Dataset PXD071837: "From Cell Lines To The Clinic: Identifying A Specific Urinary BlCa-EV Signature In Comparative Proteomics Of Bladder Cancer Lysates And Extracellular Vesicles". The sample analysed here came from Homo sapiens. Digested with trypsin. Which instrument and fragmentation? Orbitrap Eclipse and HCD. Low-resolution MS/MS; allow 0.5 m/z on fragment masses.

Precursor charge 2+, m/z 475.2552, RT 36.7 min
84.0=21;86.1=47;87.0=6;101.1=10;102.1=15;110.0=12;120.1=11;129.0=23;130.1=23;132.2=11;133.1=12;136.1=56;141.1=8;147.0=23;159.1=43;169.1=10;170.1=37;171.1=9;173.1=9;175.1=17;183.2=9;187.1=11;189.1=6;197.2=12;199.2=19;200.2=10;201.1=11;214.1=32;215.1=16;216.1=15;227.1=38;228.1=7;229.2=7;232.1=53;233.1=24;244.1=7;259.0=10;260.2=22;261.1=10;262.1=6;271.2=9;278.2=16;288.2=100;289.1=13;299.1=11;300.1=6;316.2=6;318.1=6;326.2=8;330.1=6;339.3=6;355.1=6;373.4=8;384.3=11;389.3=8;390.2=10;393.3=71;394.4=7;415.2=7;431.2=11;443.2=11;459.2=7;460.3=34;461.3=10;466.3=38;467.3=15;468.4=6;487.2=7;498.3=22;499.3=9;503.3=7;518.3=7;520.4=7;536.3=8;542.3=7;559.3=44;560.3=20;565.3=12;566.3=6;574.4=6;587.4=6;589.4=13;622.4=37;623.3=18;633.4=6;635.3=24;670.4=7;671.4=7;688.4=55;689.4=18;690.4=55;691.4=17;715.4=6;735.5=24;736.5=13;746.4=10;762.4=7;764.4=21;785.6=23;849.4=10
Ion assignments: 690.4 (y6); 232.1 (a2); 86.1 (immonium L/I); 466.3 (p-H2O^2); 460.3 (y4); 130.1 (y1-NH3); 147.0 (y1); 260.2 (b2 or y2); 691.4 (y6 iso1); 589.4 (y5); 443.2 (y4-NH3); 101.1 (a1); 461.3 (y4 iso1); 389.3 (y3)
Peptide candidates: {"KMTEAELK": "medium"}